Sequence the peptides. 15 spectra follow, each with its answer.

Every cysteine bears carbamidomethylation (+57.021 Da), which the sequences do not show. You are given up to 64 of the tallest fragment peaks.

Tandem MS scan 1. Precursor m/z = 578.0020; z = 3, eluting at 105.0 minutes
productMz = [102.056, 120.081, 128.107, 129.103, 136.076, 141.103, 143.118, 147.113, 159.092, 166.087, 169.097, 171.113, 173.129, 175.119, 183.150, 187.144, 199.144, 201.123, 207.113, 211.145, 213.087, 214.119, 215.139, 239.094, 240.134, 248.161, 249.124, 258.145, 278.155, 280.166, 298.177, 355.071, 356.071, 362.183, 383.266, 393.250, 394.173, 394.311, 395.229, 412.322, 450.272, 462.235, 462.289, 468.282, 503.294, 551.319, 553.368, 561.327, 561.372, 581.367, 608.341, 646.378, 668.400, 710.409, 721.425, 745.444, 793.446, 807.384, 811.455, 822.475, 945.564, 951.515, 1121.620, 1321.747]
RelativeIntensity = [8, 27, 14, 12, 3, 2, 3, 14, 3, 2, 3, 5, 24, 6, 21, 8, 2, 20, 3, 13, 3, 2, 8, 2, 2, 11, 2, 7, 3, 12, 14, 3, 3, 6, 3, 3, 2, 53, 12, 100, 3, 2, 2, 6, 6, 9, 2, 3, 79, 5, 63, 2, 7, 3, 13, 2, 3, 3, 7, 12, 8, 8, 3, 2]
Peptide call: VTPLSLGIETLGGVFTK, secure, 99%
Peaks accounted for: [(147.113, "y1"), (248.161, "y2"), (395.229, "y3"), (551.319, "y5"), (608.341, "y6"), (721.425, "y7"), (822.475, "y8"), (951.515, "y9"), (1121.620, "y11"), (1321.747, "y13"), (201.123, "b2"), (298.177, "b3"), (668.400, "b7"), (129.103, "y1-H2O"), (280.166, "b3-H2O"), (393.250, "b4-H2O"), (173.129, "a2"), (214.119, "GGV internal"), (240.134, "SLG-H2O internal"), (258.145, "SLG internal"), (468.282, "PLSLG internal"), (581.367, "PLSLGI internal"), (102.056, "imm. E"), (120.081, "imm. F")]

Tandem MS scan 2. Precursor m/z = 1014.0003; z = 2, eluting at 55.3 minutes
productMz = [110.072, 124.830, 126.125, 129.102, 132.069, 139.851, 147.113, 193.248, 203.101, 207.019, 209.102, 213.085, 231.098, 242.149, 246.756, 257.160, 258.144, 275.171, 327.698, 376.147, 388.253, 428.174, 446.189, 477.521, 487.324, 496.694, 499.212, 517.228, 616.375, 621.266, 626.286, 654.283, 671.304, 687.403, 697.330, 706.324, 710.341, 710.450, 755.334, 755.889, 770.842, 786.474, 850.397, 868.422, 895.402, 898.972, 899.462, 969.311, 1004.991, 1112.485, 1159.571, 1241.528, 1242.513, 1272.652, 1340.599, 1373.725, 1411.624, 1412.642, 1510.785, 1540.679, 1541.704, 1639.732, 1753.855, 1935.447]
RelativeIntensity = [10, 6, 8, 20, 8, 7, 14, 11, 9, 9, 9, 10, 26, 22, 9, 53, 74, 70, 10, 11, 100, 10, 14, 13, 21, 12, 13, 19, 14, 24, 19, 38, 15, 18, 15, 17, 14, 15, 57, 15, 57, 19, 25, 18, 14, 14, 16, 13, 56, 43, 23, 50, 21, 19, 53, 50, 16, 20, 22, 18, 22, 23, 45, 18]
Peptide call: TESQAHTLEDEVAEVLQK, secure, 99%
Peaks accounted for: [(147.113, "y1"), (275.171, "y2"), (388.253, "y3"), (487.324, "y4"), (616.375, "y5"), (687.403, "y6"), (786.474, "y7"), (1159.571, "y10"), (1272.652, "y11"), (1373.725, "y12"), (1510.785, "y13"), (755.889, "y13²⁺"), (231.098, "b2"), (446.189, "b4"), (517.228, "b5"), (654.283, "b6"), (755.334, "b7"), (868.422, "b8"), (1112.485, "b10"), (1241.528, "b11"), (621.266, "b11²⁺"), (1340.599, "b12"), (1411.624, "b13"), (706.324, "b13²⁺"), (1540.679, "b14"), (770.842, "b14²⁺"), (1639.732, "b15"), (129.102, "y1-H2O"), (257.160, "y2-H2O"), (258.144, "y2-NH3"), (213.085, "b2-H2O"), (428.174, "b4-H2O"), (499.212, "b5-H2O"), (850.397, "b8-H2O"), (203.101, "a2"), (626.286, "a6"), (1004.991, "precursor-H2O²⁺"), (209.102, "AH internal"), (242.149, "LQ internal"), (110.072, "imm. H")]

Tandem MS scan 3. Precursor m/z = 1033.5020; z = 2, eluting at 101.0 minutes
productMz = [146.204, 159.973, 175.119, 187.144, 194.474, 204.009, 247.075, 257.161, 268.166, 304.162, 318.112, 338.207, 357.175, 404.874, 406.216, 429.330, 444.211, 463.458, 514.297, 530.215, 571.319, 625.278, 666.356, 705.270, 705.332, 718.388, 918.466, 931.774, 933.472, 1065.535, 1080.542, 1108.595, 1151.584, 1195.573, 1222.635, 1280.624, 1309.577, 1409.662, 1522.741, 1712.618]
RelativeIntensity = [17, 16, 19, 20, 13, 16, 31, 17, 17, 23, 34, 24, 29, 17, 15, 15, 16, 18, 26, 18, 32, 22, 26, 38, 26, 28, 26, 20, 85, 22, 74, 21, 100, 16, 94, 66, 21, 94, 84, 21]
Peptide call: VSN(+0.98)ELLEEAFSQFGPIER, probable, 95%
Peaks accounted for: [(175.119, "y1"), (304.162, "y2"), (514.297, "y4"), (571.319, "y5"), (718.388, "y6"), (933.472, "y8"), (1080.542, "y9"), (1151.584, "y10"), (1280.624, "y11"), (1409.662, "y12"), (705.332, "y12²⁺"), (1522.741, "y13"), (268.166, "GPI internal")]

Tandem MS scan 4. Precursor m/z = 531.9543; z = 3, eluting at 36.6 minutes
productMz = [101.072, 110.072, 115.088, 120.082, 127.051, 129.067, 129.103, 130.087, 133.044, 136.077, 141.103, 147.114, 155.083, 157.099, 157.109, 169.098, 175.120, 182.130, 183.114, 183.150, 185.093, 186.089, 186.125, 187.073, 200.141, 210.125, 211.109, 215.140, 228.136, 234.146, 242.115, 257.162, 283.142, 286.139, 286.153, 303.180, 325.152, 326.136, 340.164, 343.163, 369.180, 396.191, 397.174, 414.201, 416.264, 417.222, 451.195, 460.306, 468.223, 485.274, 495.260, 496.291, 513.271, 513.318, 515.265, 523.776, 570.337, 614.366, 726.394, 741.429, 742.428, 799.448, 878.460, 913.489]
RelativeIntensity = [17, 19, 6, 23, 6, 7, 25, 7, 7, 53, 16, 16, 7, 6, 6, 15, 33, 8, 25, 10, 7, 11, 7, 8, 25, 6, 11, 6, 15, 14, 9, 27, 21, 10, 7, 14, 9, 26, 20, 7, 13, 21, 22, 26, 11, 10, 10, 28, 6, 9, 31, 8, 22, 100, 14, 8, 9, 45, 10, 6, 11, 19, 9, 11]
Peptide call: QVDAVPANGQTPIQR, secure, 99%
Peaks accounted for: [(175.120, "y1"), (303.180, "y2"), (416.264, "y3"), (513.318, "y4"), (257.162, "y4²⁺"), (614.366, "y5"), (742.428, "y6"), (799.448, "y7"), (913.489, "y8"), (228.136, "b2"), (343.163, "b3"), (414.201, "b4"), (513.271, "b5"), (157.109, "y1-H2O"), (286.153, "y2-NH3"), (496.291, "y4-NH3"), (210.125, "b2-H2O"), (211.109, "b2-NH3"), (325.152, "b3-H2O"), (326.136, "b3-NH3"), (396.191, "b4-H2O"), (397.174, "b4-NH3"), (495.260, "b5-H2O"), (101.072, "a1"), (200.141, "a2"), (485.274, "a5"), (141.103, "PA-CO internal"), (169.098, "PA internal"), (186.089, "AN internal"), (187.073, "DA internal"), (283.142, "PAN internal"), (286.139, "VDA internal"), (340.164, "PANG internal"), (468.223, "PANGQ internal")]

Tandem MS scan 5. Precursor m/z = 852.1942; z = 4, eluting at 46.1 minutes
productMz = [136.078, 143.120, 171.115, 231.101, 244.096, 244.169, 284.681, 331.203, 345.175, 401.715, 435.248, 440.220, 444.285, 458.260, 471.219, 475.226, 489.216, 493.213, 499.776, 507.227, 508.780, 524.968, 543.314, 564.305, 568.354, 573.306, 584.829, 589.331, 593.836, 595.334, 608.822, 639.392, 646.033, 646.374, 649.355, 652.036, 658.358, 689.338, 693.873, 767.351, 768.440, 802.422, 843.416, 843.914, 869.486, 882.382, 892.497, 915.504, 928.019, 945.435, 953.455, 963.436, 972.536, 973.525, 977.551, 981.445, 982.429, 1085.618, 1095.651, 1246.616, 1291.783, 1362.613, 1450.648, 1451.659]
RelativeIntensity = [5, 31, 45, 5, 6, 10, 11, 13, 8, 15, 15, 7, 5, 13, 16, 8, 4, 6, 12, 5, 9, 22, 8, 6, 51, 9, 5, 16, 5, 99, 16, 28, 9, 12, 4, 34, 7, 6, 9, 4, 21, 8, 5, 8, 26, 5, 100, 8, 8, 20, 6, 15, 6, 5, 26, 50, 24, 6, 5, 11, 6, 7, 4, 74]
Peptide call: (+42.01)-WYHTFYNELRVAPDEHPILLTEAPLNPK, probable, 90%
Peaks accounted for: [(244.169, "y2"), (568.354, "y5"), (284.681, "y5²⁺"), (639.392, "y6"), (768.440, "y7"), (869.486, "y8"), (435.248, "y8²⁺"), (1095.651, "y10"), (892.497, "y16²⁺"), (595.334, "y16³⁺"), (928.019, "y17²⁺"), (977.551, "y18²⁺"), (652.036, "y18³⁺"), (143.120, "VA-CO internal"), (171.115, "VA internal"), (231.101, "TE internal"), (244.096, "NE internal"), (689.338, "PDEHPI internal"), (136.078, "imm. Y")]

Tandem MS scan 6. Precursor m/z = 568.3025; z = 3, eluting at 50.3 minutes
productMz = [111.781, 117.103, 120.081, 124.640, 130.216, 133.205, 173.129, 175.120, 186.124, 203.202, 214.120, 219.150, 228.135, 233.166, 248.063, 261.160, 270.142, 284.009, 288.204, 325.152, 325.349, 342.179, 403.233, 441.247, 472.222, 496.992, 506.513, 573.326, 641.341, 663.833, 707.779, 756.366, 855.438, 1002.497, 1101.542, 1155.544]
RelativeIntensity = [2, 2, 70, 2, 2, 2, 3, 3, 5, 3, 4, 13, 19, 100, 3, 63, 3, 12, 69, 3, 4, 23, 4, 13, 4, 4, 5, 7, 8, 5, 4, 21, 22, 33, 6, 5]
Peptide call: LFVQNVFVDTHDLR, secure, 99%
Peaks accounted for: [(175.120, "y1"), (288.204, "y2"), (403.233, "y3"), (641.341, "y5"), (756.366, "y6"), (855.438, "y7"), (1002.497, "y8"), (261.160, "b2"), (663.833, "y11-NH3²⁺"), (233.166, "a2"), (186.124, "NV-CO internal"), (214.120, "NV internal"), (228.135, "VQ internal"), (342.179, "VQN internal"), (441.247, "VQNV internal"), (120.081, "imm. F")]

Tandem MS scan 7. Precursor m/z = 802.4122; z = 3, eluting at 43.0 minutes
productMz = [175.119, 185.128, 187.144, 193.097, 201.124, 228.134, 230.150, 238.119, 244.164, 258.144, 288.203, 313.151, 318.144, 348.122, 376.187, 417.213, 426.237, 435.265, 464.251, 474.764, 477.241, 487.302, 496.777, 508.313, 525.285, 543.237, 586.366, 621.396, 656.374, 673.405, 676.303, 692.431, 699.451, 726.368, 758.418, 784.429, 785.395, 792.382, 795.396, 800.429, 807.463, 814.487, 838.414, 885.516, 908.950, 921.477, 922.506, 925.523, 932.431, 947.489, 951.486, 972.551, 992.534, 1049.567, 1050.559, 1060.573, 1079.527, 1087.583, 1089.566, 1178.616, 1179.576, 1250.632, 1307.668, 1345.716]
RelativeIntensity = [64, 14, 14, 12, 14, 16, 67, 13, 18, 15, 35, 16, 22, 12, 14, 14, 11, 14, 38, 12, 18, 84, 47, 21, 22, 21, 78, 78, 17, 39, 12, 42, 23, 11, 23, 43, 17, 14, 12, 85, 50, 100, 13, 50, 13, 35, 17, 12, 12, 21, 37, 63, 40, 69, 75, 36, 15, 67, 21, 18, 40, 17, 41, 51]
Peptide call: (+42.01)-M(+15.99)LPTIIADNAGYDSADLVAQLR, probable, 90%
Peaks accounted for: [(175.119, "y1"), (288.203, "y2"), (487.302, "y4"), (586.366, "y5"), (699.451, "y6"), (814.487, "y7"), (885.516, "y8"), (972.551, "y9"), (1087.583, "y10"), (1250.632, "y11"), (1307.668, "y12")]

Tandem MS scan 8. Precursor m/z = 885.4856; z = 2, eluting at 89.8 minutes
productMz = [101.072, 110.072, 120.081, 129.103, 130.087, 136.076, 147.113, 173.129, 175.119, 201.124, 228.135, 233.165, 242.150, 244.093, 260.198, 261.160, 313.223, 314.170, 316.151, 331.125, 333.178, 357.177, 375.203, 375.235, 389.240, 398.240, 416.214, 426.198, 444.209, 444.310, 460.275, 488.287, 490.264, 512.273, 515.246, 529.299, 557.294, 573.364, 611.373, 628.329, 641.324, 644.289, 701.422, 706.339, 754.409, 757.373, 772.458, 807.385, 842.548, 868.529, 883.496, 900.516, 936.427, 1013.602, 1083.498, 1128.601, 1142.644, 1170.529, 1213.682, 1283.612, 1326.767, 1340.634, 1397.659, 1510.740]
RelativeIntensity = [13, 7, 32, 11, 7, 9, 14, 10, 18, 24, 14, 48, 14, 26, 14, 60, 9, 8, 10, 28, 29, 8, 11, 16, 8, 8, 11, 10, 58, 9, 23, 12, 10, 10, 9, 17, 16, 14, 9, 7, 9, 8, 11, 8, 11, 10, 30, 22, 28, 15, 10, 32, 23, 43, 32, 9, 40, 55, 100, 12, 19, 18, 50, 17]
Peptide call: LSDQIAELQAQIAELK, secure, 99%
Peaks accounted for: [(147.113, "y1"), (260.198, "y2"), (389.240, "y3"), (460.275, "y4"), (573.364, "y5"), (701.422, "y6"), (772.458, "y7"), (900.516, "y8"), (1013.602, "y9"), (1142.644, "y10"), (1213.682, "y11"), (1326.767, "y12"), (201.124, "b2"), (316.151, "b3"), (444.209, "b4"), (557.294, "b5"), (628.329, "b6"), (757.373, "b7"), (129.103, "y1-H2O"), (130.087, "y1-NH3"), (883.496, "y8-NH3"), (426.198, "b4-H2O"), (173.129, "a2"), (416.214, "a4"), (529.299, "a5"), (314.170, "IAE internal"), (331.125, "SDQ internal"), (357.177, "DQI internal"), (101.072, "imm. Q")]

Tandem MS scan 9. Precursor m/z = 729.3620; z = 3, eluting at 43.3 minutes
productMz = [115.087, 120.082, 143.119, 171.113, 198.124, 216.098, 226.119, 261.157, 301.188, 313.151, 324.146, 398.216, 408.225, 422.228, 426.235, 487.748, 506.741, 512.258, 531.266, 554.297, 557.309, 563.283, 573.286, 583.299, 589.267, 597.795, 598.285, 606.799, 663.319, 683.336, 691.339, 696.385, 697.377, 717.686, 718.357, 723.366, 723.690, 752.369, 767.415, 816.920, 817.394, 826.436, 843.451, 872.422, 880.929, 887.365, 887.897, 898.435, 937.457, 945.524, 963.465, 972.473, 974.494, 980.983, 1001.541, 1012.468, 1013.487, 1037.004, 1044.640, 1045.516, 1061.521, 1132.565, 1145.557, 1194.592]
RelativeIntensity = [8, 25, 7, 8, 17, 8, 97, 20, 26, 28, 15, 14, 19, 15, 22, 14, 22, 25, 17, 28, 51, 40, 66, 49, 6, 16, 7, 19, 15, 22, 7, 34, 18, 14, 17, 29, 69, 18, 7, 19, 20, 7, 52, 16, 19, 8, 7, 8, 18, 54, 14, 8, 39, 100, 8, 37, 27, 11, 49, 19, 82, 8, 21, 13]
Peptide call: PQSIQESQNLSMFLANHNK, secure, 99%
Peaks accounted for: [(261.157, "y2"), (398.216, "y3"), (512.258, "y4"), (583.299, "y5"), (696.385, "y6"), (843.451, "y7"), (422.228, "y7²⁺"), (974.494, "y8"), (487.748, "y8²⁺"), (1061.521, "y9"), (531.266, "y9²⁺"), (752.369, "y13²⁺"), (880.929, "y15²⁺"), (937.457, "y16²⁺"), (980.983, "y17²⁺"), (226.119, "b2"), (313.151, "b3"), (426.235, "b4"), (554.297, "b5"), (683.336, "b6"), (898.435, "b8"), (1012.468, "b9"), (963.465, "b17²⁺"), (872.422, "y15-NH3²⁺"), (972.473, "y17-NH3²⁺"), (408.225, "b4-H2O"), (1194.592, "b11-H2O"), (198.124, "a2"), (723.366, "precursor-H2O³⁺"), (723.690, "precursor-NH3³⁺"), (216.098, "QS internal"), (120.082, "imm. F")]

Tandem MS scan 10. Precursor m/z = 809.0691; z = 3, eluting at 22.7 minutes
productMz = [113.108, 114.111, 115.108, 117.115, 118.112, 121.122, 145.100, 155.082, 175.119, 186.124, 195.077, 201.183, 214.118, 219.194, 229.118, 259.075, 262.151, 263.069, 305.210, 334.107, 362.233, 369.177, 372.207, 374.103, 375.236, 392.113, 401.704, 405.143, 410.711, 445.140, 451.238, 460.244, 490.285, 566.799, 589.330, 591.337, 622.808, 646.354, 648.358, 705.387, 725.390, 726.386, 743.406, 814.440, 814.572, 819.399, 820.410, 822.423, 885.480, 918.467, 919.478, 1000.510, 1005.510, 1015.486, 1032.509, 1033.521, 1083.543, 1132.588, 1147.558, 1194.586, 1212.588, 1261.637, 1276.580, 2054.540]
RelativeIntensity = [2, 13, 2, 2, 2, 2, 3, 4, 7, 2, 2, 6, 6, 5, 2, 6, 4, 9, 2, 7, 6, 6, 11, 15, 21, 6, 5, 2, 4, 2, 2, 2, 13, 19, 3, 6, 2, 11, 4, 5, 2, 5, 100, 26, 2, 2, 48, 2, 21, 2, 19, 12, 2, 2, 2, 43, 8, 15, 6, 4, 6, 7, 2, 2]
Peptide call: (+42.01)-LRGQVGGEINVEMDAAPGVDLSR, probable, 90%
Peaks accounted for: [(175.119, "y1"), (262.151, "y2"), (375.236, "y3"), (589.330, "y5"), (646.354, "y6"), (743.406, "y7"), (372.207, "y7²⁺"), (814.440, "y8"), (885.480, "y9"), (1000.510, "y10"), (725.390, "y7-H2O"), (726.386, "y7-NH3"), (214.118, "VGG internal"), (369.177, "PGVD internal")]

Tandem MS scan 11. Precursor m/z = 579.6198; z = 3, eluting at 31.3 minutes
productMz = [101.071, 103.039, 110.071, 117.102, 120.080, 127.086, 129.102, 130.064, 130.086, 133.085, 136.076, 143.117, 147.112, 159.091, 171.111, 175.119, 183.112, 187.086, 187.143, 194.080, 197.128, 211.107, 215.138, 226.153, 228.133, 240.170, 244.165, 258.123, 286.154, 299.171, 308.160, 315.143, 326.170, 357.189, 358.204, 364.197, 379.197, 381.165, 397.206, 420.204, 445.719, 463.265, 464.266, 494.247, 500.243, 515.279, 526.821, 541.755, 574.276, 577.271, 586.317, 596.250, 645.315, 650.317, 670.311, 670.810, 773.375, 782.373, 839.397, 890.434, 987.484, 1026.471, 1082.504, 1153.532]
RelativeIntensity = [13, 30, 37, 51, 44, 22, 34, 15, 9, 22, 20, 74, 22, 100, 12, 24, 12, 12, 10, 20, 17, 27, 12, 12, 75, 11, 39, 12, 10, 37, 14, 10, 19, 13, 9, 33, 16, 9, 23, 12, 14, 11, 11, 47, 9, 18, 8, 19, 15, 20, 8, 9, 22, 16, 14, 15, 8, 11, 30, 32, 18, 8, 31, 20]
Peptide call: VQAVWAGWGHASENPK, secure, 99%
Peaks accounted for: [(147.112, "y1"), (244.165, "y2"), (358.204, "y3"), (574.276, "y5"), (645.315, "y6"), (782.373, "y7"), (839.397, "y8"), (420.204, "y8²⁺"), (1082.504, "y10"), (541.755, "y10²⁺"), (1153.532, "y11"), (577.271, "y11²⁺"), (670.311, "y12²⁺"), (228.133, "b2"), (299.171, "b3"), (129.102, "y1-H2O"), (130.086, "y1-NH3"), (226.153, "y2-H2O"), (211.107, "b2-NH3"), (315.143, "WAG internal"), (357.189, "AVW internal"), (381.165, "WGH internal"), (101.071, "imm. Q"), (110.071, "imm. H"), (159.091, "imm. W"), (670.810, "y12²⁺ isotope")]

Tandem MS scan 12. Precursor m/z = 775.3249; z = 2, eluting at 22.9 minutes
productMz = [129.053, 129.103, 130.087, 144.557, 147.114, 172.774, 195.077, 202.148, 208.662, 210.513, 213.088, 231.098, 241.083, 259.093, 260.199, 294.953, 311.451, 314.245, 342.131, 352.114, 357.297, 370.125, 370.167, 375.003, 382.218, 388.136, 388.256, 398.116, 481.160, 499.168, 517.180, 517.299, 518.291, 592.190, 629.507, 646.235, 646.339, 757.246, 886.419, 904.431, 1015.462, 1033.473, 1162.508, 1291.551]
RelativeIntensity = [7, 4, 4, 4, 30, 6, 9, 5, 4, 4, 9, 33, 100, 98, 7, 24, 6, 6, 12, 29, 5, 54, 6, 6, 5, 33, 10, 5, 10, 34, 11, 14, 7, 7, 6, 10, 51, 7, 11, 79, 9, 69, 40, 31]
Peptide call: EEEEEEEEEQIK, secure, 99%
Peaks accounted for: [(147.114, "y1"), (260.199, "y2"), (388.256, "y3"), (517.299, "y4"), (646.339, "y5"), (904.431, "y7"), (1033.473, "y8"), (1162.508, "y9"), (1291.551, "y10"), (259.093, "b2"), (388.136, "b3"), (517.180, "b4"), (129.103, "y1-H2O"), (130.087, "y1-NH3"), (886.419, "y7-H2O"), (1015.462, "y8-H2O"), (241.083, "b2-H2O"), (370.125, "b3-H2O"), (499.168, "b4-H2O"), (757.246, "b6-H2O"), (231.098, "a2")]

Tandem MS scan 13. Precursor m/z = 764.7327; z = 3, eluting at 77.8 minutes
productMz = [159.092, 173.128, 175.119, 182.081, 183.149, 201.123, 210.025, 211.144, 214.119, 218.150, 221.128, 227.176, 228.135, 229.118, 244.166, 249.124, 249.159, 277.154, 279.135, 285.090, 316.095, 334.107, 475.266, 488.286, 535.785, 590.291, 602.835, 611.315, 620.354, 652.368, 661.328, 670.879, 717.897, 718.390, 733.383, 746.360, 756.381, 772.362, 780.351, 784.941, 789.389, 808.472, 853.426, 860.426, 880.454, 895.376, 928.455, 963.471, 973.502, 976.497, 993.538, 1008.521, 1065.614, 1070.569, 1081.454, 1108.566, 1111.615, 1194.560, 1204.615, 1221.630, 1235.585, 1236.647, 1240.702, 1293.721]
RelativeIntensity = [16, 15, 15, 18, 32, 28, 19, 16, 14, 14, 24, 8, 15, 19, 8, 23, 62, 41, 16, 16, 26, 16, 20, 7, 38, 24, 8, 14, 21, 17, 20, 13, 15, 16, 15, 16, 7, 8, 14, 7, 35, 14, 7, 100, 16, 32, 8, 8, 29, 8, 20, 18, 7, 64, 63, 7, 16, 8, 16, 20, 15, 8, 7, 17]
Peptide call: LYVDKNFINNPLAQADWAAK with an M+1 precursor, probable, 90%
Peaks accounted for: [(218.150, "y2"), (475.266, "y4"), (590.291, "y5"), (661.328, "y6"), (789.389, "y7"), (860.426, "y8"), (973.502, "y9"), (1070.569, "y10"), (535.785, "y10²⁺"), (277.154, "b2"), (733.383, "b6"), (880.454, "b7"), (993.538, "b8"), (1221.630, "b10"), (611.315, "b10²⁺"), (201.123, "y2-NH3"), (772.362, "y7-NH3"), (1204.615, "b10-NH3"), (249.159, "a2"), (183.149, "PL-CO internal"), (211.144, "PL internal"), (228.135, "IN internal"), (159.092, "imm. W")]

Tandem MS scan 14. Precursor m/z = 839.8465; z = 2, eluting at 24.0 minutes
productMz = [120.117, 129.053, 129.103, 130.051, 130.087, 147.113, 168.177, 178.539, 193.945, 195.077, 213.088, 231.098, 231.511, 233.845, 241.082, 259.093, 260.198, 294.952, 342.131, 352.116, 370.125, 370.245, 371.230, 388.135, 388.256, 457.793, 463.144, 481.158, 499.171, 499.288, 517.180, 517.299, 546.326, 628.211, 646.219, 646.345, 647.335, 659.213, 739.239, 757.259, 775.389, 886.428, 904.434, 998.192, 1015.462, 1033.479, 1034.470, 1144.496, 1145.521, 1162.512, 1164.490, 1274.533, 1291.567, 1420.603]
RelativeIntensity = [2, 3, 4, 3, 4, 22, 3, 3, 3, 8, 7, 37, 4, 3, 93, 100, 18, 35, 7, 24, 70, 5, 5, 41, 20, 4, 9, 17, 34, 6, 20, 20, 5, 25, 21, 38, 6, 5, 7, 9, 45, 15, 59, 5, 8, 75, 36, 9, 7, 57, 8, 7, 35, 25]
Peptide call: EEEEEEEEEEQIK, secure, 99%
Peaks accounted for: [(147.113, "y1"), (260.198, "y2"), (388.256, "y3"), (517.299, "y4"), (646.345, "y5"), (775.389, "y6"), (904.434, "y7"), (1033.479, "y8"), (1162.512, "y9"), (1291.567, "y10"), (1420.603, "y11"), (259.093, "b2"), (388.135, "b3"), (517.180, "b4"), (646.219, "b5"), (129.103, "y1-H2O"), (130.087, "y1-NH3"), (370.245, "y3-H2O"), (371.230, "y3-NH3"), (499.288, "y4-H2O"), (886.428, "y7-H2O"), (1015.462, "y8-H2O"), (1144.496, "y9-H2O"), (1274.533, "y10-NH3"), (241.082, "b2-H2O"), (370.125, "b3-H2O"), (499.171, "b4-H2O"), (628.211, "b5-H2O"), (757.259, "b6-H2O"), (231.098, "a2")]

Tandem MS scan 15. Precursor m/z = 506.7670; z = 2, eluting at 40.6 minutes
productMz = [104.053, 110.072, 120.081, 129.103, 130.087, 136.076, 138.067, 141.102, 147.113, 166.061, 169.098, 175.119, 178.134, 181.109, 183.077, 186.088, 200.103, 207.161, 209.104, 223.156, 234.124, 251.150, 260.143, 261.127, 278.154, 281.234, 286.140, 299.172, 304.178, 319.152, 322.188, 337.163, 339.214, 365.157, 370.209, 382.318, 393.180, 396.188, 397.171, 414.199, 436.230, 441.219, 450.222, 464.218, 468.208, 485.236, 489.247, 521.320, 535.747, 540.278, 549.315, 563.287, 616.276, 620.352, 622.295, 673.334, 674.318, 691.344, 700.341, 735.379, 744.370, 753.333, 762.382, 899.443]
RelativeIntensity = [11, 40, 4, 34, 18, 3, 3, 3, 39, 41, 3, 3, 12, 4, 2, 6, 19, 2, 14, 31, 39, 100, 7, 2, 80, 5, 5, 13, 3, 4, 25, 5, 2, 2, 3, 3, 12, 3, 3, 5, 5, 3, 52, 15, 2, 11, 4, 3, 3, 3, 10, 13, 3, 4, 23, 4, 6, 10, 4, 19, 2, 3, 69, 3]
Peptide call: LHAQVADMK, secure, 99%
Peaks accounted for: [(147.113, "y1"), (278.154, "y2"), (393.180, "y3"), (464.218, "y4"), (563.287, "y5"), (691.344, "y6"), (762.382, "y7"), (899.443, "y8"), (450.222, "y8²⁺"), (251.150, "b2"), (322.188, "b3"), (549.315, "b5"), (620.352, "b6"), (735.379, "b7"), (129.103, "y1-H2O"), (130.087, "y1-NH3"), (260.143, "y2-H2O"), (261.127, "y2-NH3"), (673.334, "y6-H2O"), (674.318, "y6-NH3"), (744.370, "y7-H2O"), (441.219, "y8-H2O²⁺"), (304.178, "b3-H2O"), (223.156, "a2"), (521.320, "a5"), (181.109, "HA-CO internal"), (200.103, "AQ internal"), (209.104, "HA internal"), (286.140, "VAD internal"), (299.172, "AQV internal"), (337.163, "HAQ internal"), (370.209, "AQVA internal"), (414.199, "QVAD internal"), (436.230, "HAQV internal"), (104.053, "imm. M"), (110.072, "imm. H")]

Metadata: The sample originates from Homo sapiens. Precursor fragmentation: HCD.